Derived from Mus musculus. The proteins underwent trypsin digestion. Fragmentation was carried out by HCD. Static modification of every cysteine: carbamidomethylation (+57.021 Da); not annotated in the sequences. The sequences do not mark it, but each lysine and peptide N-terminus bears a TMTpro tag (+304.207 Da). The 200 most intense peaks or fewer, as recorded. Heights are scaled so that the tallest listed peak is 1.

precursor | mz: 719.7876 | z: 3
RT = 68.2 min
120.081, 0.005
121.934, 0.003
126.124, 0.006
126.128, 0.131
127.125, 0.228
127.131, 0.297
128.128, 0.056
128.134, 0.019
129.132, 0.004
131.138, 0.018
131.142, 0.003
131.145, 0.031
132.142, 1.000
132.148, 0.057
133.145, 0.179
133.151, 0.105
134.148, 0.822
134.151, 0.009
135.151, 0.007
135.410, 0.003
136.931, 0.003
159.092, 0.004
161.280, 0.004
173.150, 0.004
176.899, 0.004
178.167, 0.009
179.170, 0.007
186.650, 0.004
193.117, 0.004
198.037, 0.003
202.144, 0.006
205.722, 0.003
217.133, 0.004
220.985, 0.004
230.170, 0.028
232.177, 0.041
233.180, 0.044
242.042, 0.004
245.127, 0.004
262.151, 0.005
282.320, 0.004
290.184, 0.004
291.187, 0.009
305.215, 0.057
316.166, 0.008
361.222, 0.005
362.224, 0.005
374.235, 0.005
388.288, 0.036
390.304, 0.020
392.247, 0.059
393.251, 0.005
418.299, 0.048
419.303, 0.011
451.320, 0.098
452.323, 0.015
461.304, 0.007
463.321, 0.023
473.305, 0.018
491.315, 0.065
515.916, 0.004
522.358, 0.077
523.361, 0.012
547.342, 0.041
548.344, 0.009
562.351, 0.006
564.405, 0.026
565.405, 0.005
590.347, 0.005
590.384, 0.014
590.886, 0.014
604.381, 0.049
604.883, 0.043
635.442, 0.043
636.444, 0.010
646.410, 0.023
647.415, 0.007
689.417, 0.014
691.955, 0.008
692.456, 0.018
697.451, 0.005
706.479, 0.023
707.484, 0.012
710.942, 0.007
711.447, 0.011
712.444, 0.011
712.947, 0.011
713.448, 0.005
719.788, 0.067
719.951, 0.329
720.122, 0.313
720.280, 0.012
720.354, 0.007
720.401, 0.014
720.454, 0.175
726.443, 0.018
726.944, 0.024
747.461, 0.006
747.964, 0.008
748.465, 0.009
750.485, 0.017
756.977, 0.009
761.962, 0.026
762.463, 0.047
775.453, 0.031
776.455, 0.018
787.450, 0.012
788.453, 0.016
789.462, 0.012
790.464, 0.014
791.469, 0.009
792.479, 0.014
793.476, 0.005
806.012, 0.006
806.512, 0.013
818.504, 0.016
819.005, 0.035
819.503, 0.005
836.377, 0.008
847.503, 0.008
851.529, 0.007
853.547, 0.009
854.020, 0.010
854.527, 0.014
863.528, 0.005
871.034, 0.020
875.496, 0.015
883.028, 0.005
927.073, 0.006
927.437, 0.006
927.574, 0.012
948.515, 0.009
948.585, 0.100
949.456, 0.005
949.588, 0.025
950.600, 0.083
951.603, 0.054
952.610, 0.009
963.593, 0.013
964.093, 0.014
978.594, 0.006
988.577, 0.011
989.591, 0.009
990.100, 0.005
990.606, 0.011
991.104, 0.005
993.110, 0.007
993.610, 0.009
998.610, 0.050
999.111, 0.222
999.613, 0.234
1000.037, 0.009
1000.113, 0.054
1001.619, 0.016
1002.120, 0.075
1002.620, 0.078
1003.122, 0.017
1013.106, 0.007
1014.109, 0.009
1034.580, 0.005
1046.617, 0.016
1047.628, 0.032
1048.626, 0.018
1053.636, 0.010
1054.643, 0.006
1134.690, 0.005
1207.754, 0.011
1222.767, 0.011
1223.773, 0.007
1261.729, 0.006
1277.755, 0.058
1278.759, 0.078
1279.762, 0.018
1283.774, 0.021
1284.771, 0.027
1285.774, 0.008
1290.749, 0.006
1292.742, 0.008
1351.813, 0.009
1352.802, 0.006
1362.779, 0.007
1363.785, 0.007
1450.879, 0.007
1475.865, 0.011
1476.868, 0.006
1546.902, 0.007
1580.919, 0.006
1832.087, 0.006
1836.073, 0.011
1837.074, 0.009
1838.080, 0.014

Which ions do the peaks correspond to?
451.320 -> y1+ +K, 522.358 -> y2+ +A, 635.442 -> y3+ +I, 706.479 -> y4+ +A, 853.547 -> y5+ +F, 950.600 -> y6+ +P, 691.955 -> y7++ +K, 806.012 -> y9++ +VE, 418.299 -> b1+ +I, 547.342 -> b2+ +E, 646.410 -> b3+ +V, 775.453 -> b4+ +E, 1207.754 -> b5+ +K, 604.381 -> b5++, 726.443 -> b7++ +PF, 761.962 -> b8++ +A, 818.504 -> b9++ +I, 854.020 -> b10++ +A, 747.964 -> y8-NH3++, 390.304 -> a1+, 747.461 -> a4+, 719.788 -> precursor+++, 316.166 -> internal-PFA, 748.465 -> internal-KPFA, 790.464 -> internal-EVEK, 120.081 -> Imm-F, 305.215 -> tag ion, 126.124 -> tag reporter, 126.128 -> tag reporter, 127.125 -> tag reporter, 127.131 -> tag reporter, 128.128 -> tag reporter, 128.134 -> tag reporter, 129.132 -> tag reporter, 131.138 -> tag reporter, 131.142 -> tag reporter, 131.145 -> tag reporter, 132.142 -> tag reporter, 132.148 -> tag reporter, 133.145 -> tag reporter, 133.151 -> tag reporter, 134.148 -> tag reporter, 134.151 -> tag reporter, 135.151 -> tag reporter, 419.303 -> b1+ 13C, 452.323 -> y1+ 13C, 523.361 -> y2+ 13C, 548.344 -> b2+ 13C, 604.883 -> b5++ 13C, 636.444 -> y3+ 13C, 647.415 -> b3+ 13C, 707.484 -> y4+ 13C, 726.944 -> b7++ 13C, 762.463 -> b8++ 13C, 776.455 -> b4+ 13C, 791.469 -> internal-EVEK 13C, 854.527 -> b10++ 13C, 951.603 -> y6+ 13C, 952.610 -> y6+ 13C2

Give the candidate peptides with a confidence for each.
IEVEKPFAIAK
Match probability: 0.99

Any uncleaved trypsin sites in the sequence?
Zero missed sites.